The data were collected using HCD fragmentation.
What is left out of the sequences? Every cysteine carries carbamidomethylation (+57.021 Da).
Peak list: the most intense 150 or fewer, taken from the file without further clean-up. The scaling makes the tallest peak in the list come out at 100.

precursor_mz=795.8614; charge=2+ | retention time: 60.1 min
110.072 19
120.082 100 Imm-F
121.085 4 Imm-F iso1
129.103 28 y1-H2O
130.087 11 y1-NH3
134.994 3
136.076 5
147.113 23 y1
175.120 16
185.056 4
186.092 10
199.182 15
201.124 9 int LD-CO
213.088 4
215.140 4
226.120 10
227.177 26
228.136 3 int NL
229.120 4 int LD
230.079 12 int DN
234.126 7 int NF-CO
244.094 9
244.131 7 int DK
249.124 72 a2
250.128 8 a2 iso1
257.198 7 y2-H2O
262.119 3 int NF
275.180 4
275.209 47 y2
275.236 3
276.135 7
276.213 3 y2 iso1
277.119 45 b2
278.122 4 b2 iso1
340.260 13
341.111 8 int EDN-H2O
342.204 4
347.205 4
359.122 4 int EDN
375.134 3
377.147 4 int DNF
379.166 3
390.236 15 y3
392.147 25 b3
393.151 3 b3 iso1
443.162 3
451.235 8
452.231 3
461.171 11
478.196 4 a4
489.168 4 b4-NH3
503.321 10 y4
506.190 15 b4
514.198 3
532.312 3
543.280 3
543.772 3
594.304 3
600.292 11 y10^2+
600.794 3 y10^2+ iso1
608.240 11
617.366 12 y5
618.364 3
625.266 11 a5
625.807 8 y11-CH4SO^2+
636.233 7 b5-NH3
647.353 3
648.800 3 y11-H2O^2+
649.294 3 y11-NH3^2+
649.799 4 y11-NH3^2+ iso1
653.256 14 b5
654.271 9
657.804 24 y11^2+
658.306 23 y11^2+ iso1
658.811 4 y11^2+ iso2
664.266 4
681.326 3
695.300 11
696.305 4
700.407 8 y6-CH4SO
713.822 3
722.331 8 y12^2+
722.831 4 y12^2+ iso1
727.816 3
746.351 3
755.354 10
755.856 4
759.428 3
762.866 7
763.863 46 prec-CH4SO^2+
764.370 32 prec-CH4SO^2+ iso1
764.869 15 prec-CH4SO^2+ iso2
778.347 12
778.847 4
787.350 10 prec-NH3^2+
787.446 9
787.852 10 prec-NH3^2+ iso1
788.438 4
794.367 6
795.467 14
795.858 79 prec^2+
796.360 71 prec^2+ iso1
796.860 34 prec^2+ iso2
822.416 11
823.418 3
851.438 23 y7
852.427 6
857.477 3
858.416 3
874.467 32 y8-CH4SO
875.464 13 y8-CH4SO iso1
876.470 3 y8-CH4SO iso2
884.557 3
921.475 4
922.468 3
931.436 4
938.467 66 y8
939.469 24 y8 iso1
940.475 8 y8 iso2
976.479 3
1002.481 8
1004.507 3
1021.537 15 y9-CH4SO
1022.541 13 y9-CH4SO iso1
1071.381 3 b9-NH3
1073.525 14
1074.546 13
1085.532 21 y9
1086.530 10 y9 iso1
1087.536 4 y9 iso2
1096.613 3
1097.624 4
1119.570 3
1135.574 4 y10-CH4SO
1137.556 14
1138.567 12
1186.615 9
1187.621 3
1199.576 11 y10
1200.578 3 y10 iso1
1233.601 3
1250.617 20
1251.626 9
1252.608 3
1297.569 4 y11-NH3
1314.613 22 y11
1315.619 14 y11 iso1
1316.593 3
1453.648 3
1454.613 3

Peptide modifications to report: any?
Yes. To be listed: oxidation on M8.

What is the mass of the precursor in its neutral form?
1589.708 Da. Working: subtract the proton mass 1.00728 from the m/z, then multiply by 2.

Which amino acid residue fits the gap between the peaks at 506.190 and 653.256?
With a residue mass of 147.068, phenylalanine (F) matches the gap of 147.066.

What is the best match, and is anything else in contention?
* FEDNFSSM(ox)NLDKK (0.99)

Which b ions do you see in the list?
b2, b3, b4 and b5.